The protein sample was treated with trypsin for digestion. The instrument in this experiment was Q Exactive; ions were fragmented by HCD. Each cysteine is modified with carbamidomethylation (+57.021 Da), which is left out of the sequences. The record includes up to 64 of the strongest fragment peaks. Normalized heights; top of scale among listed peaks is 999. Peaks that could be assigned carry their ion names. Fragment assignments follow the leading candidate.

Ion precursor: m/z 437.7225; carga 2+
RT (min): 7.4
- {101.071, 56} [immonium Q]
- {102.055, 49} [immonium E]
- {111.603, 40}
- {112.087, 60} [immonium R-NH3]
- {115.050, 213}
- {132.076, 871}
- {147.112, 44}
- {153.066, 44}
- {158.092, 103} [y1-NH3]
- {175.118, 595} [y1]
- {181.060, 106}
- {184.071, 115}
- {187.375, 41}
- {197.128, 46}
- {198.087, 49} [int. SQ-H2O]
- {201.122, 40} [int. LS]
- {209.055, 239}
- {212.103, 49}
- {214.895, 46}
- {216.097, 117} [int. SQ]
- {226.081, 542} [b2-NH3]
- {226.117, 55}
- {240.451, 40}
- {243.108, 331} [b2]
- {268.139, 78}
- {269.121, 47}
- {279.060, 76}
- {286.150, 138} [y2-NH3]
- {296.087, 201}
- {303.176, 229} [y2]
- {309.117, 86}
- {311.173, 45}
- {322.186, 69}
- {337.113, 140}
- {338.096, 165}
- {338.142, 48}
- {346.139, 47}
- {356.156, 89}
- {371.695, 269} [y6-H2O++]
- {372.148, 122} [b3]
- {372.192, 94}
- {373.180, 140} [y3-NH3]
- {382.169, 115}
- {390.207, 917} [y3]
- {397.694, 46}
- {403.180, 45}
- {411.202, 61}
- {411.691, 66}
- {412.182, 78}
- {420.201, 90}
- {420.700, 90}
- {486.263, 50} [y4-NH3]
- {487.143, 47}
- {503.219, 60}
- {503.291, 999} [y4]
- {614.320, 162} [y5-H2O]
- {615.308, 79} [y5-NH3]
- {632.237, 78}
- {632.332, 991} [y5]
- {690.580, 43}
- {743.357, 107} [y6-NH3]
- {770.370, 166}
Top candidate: NQELSQR (0.99)
Modified residues: none
Chemical formula: C34H59N13O14
Theoretical neutral mass: 873.4304 Da
Error: +0.0 ppm
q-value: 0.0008
Neutral mass: 873.430 Da